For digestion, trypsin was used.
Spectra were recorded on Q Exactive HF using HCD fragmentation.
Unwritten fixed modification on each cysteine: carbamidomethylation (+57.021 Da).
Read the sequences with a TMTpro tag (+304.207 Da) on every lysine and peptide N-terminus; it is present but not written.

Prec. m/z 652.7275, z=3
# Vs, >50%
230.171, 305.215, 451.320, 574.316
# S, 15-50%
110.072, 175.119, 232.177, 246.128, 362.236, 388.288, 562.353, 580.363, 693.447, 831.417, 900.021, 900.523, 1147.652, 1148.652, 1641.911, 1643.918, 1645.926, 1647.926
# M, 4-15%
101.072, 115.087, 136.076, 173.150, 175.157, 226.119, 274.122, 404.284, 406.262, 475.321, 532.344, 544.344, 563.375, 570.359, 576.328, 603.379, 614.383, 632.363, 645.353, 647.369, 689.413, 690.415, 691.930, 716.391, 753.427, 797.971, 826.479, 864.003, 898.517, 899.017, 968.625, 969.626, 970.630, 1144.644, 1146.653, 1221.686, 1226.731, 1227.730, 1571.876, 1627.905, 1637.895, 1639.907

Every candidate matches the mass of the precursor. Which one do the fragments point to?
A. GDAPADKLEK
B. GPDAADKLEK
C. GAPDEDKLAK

Answer: B
b and y ion matches: 11 for A, 13 for B and 5 for C.

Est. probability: 0.99
Ions assigned: [(451.320, "y1"), (305.215, "cleaved tag"), (574.316, "b3"), (362.236, "b1"), (831.417, "b6"), (562.353, "y2-H2O"), (580.363, "y2"), (693.447, "y3"), (563.375, "y4++"), (645.353, "b4"), (691.930, "y7++"), (716.391, "b5"), (797.971, "y9++"), (690.415, "int(AADK)"), (632.363, "b7++"), (753.427, "b9++")]